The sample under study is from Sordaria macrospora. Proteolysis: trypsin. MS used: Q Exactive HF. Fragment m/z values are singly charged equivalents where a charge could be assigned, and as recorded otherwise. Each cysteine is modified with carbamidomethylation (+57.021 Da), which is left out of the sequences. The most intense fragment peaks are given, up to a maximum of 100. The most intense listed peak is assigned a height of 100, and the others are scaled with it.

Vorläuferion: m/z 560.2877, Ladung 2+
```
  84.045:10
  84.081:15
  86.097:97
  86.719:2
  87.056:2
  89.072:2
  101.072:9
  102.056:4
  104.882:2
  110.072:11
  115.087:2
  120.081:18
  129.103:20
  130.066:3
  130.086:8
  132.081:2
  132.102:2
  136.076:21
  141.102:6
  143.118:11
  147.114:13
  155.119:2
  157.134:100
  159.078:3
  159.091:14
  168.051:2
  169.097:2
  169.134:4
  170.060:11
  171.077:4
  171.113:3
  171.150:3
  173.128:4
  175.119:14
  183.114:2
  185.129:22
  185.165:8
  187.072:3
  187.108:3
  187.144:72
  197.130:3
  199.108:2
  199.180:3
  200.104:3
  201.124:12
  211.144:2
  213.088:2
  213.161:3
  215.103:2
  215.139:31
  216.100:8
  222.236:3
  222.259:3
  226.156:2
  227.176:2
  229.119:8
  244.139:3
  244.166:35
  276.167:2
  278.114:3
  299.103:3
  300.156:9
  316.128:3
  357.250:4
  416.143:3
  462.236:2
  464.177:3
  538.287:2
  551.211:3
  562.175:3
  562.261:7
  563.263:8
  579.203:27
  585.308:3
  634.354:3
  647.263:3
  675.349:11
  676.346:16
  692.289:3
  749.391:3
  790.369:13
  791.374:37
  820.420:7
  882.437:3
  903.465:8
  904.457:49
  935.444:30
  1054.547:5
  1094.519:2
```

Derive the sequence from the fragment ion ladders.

With a charge of 2+, the precursor at m/z 560.2877 amounts to 1118.561 Da as a neutral molecule.

The y series is read from the C-terminus and starts from water plus a proton (19.018):
y1 147.114: +128.096 = K
y2 244.166: +97.052 = P
y3 357.250: +113.084 = L/I
y5 634.354: +277.104 = a gap, perhaps N + Y
y6 749.391: +115.037 = D
y7 820.420: +71.029 = A
y8 935.444: +115.024 = D
Taking the last y ion from MH+ leaves 184.12 = a gap, perhaps A + L/I

b series, read from the N-terminus, beginning at a proton (1.007):
b2 185.129: +184.122 = a gap, perhaps A + L/I
b3 300.156: +115.027 = D

The steps fix [184.122 Da]DAD[277.104 Da]LPK, where a mass stands for residues that they leave open. Mass does not tell L from I, so L stands for either.

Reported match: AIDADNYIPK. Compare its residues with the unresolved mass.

The gap of 184.122 is AI, calculated 184.121.
The gap of 277.104 is NY, calculated 277.106.
Calculated mass 1118.561 Da; observed 1118.561 Da.

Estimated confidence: high
What each peak is: {"a2": 157.13, "Imm-L/I": 86.10, "y2": 244.17, "y8": 935.44, "b2": 185.13, "Imm-Y": 136.08, "y1-H2O": 129.10, "Imm-K-NH3": 84.08, "y1": 147.11, "b3": 300.16, "y1-NH3": 130.09, "y7": 820.42, "y3": 357.25, "internal ADNY": 464.18, "internal DADN": 416.14, "y6": 749.39, "y5": 634.35, "y2-H2O": 226.16, "Imm-N": 87.06}